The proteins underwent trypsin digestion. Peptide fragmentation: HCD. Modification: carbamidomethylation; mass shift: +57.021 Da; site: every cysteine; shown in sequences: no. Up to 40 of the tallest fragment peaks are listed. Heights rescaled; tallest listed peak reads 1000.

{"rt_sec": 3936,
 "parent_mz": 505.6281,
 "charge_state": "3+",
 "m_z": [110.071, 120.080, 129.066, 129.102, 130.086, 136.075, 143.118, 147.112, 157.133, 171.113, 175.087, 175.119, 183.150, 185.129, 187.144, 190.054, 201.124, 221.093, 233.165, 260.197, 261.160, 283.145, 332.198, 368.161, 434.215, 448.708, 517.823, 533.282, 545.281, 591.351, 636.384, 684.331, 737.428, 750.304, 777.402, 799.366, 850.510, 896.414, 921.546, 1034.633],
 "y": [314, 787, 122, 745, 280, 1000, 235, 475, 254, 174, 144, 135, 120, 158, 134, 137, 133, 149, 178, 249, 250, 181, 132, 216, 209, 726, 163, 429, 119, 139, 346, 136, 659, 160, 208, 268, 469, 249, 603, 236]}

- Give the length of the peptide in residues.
  Peptide length = 13 residues.

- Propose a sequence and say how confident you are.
  LGYFLALTGYRLK
Confidence: 0.99

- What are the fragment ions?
  120.080 (imm. F), 129.102 (y1-18), 130.086 (y1-17), 136.075 (imm. Y), 143.118 (a2), 147.112 (y1), 157.133 (int LA-28), 171.113 (b2), 185.129 (int LA), 221.093 (int GY), 233.165 (int FL-28), 260.197 (y2), 261.160 (int FL), 332.198 (int FLA), 368.161 (int GYF), 517.823 (y9^2+), 591.351 (y10^2+), 636.384 (y5), 737.428 (y6), 850.510 (y7), 921.546 (y8), 1034.633 (y9)

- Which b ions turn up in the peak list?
  b2.

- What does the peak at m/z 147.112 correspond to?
  For m/z 147.112, the assignment is y1: the last residue (K), charge 1+.